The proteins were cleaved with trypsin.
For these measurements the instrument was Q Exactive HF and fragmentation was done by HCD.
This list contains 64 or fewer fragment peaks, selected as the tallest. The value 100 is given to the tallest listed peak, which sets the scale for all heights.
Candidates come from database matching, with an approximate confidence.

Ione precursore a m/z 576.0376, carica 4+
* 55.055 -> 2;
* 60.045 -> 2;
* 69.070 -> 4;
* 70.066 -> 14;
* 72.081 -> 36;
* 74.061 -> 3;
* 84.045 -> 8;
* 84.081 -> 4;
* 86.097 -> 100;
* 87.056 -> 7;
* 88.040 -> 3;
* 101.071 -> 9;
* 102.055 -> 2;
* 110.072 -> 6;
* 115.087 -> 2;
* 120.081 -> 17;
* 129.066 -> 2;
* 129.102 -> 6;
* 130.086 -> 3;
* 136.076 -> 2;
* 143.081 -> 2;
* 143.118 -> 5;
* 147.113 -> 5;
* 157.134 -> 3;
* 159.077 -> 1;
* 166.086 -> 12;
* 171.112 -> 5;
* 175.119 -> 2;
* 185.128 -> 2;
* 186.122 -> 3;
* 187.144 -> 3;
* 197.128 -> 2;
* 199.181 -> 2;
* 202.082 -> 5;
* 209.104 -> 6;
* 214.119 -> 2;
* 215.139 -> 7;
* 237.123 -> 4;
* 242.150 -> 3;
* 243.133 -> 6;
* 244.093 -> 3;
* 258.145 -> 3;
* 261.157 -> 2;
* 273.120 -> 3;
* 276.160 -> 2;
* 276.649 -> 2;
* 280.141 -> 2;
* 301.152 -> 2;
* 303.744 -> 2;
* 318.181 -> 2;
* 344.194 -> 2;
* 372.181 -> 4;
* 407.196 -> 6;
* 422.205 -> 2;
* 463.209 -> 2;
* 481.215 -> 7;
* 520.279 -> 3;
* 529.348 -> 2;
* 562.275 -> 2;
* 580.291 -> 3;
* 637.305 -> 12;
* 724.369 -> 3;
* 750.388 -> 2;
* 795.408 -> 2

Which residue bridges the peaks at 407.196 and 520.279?
That is a gap of 113.083, so it matches leucine or isoleucine (L/I) (residue mass 113.084).

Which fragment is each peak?
| m/z | ion |
|---|---|
| 147.113 | y1 |
| 74.061 | y1++ |
| 276.160 | y2 |
| 407.196 | y3 |
| 520.279 | y4 |
| 724.369 | y6 |
| 795.408 | y7 |
| 209.104 | b2 |
| 280.141 | b3 |
| 481.215 | b5 |
| 580.291 | b6 |
| 637.305 | b7 |
| 750.388 | b8 |
| 129.102 | y1-H2O |
| 130.086 | y1-NH3 |
| 258.145 | y2-H2O |
| 463.209 | b5-H2O |
| 562.275 | b6-H2O |
| 115.087 | internal AA-CO |
| 129.066 | internal AG |
| 143.081 | internal AA |
| 143.118 | internal GI-CO |
| 157.134 | internal IA-CO |
| 159.077 | internal AS |
| 171.112 | internal GI |
| 185.128 | internal IA |
| 186.122 | internal NV-CO |
| 202.082 | internal SN |
| 214.119 | internal NV |
| 242.150 | internal GIA |
| 244.093 | internal DQ |
| 273.120 | internal ASN |
| 301.152 | internal SNV |
| 318.181 | internal GFL |
| 60.045 | imm. S |
| 72.081 | imm. V |
| 84.045 | imm. E-H2O |
| 84.081 | imm. K-NH3 |
| 86.097 | imm. L/I |
| 87.056 | imm. N |
| 88.040 | imm. D |
| 101.071 | imm. Q |
| 102.055 | imm. E |
| 110.072 | imm. H |
| 120.081 | imm. F |

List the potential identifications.
AHASNVGIASNVDQAAAGFLMEK (confident)

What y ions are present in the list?
y1, y2, y3, y4, y6 and y7.

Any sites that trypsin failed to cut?
Zero.